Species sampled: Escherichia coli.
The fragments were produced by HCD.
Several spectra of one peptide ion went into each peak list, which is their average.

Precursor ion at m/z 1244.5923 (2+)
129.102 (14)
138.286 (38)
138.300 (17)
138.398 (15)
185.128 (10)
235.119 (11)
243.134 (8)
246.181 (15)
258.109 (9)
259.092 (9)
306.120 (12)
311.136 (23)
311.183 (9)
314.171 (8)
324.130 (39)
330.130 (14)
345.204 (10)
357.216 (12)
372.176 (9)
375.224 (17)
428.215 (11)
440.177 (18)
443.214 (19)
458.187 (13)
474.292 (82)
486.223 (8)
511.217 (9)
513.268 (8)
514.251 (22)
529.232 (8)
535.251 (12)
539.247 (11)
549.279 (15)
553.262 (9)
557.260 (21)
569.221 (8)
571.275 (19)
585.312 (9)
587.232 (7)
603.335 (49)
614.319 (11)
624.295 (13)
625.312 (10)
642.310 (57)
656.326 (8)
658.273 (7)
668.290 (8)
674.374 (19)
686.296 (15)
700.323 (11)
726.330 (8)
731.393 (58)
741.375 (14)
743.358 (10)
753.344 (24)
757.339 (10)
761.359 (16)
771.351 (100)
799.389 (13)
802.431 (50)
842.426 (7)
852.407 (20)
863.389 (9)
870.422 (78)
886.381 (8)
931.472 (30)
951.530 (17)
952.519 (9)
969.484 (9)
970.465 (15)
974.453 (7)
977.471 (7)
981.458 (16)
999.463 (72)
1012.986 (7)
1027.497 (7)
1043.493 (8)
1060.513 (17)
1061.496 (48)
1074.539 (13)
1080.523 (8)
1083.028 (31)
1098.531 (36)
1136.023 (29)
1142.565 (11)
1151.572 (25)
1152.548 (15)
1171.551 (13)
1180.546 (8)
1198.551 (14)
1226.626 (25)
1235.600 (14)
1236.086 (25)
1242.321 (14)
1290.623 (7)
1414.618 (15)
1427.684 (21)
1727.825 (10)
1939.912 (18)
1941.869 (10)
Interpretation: ADHPKPDSLISEHPTAQEAMDAK
Match confidence: 99%
Mods: none
Formula: C105H166N30O38S
Explained intensity: 25%
Source protein: Uncharacterized protein YaiA (yaiA, P0AAN5)
Order taken from the database: A1-D2, P4-K5, P6-D7, S8-I10, S11-E12, P14-T15, A16-E18, M20-D21
Peaks accounted for:
129.102,y1-18
306.120,b3-18
324.130,b3
428.215,internal-KPDS
535.251,y5
549.279,b5
743.358,b7-18
761.359,b7
863.389,y8
970.465,y18^2
977.471,b18^2
1012.986,b19^2
1043.493,y10-18
1061.496,y10
1074.539,b10
1083.028,y20^2
1136.023,b21^2
1142.565,y21-18^2
1151.572,y21^2
1171.551,b22^2
1180.546,y11-18
1198.551,y11
1235.600,p-18^2
1236.086,p-17^2
1290.623,b12
1414.618,y13
1427.684,b13
1727.825,y16
1939.912,y18